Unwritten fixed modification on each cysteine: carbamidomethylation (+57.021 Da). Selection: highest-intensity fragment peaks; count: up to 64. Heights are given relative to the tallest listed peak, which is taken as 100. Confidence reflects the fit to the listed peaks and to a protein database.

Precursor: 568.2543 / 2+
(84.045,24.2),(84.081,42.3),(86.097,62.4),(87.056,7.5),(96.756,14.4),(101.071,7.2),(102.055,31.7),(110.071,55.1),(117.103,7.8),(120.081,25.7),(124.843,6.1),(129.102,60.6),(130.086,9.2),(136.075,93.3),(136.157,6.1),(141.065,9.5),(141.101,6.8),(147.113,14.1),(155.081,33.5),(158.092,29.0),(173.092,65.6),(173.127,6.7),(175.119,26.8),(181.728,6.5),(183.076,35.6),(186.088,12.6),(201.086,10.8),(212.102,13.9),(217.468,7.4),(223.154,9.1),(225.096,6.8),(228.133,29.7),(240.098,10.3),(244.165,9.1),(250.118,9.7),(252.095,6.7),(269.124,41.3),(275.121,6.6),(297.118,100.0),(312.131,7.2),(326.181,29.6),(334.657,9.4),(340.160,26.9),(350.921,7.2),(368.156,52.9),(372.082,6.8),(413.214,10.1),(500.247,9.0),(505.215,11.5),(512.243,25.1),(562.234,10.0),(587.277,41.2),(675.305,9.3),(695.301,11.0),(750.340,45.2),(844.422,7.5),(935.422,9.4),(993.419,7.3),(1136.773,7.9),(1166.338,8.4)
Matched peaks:
326.18	y3 +HLG
413.21	y4 +S
500.25	y5 +S
587.28	y6 +S
750.34	y7 +Y
935.42	y10 +GGA
201.09	b2 +EA
183.08	b2-H2O
240.10	b3-H2O
297.12	b4-H2O
368.16	b5-H2O
102.06	a1
173.09	a2
186.09	internal AGG
225.10	internal SH
312.13	internal SSH
84.05	E-H2O immonium
86.10	L/I immonium
110.07	H immonium
136.08	Y immonium
Best hit: EAGGAYSSSHLG
Conf.: confident
Other possibilities: nothing close
Modified residues: none; Molecular formula: C47H70N14O19; Precursor mass error: -0.1 ppm; Bond coverage: 6 of 11; From protein: Glutamate dehydrogenase (TRIADDRAFT_36699, B3SB32); Position in protein: 504-515; Precursor neutral mass: 1134.494 Da; Residues whose order the peaks leave open: E1-A2, G3-A5, H10-G12

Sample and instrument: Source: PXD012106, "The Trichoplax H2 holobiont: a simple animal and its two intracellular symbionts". This one is from Trichoplax sp. H2. Sample details: material: whole animals. Digest: trypsin. The peptide ions were fragmented by HCD; the mass spectrometer was Q Exactive.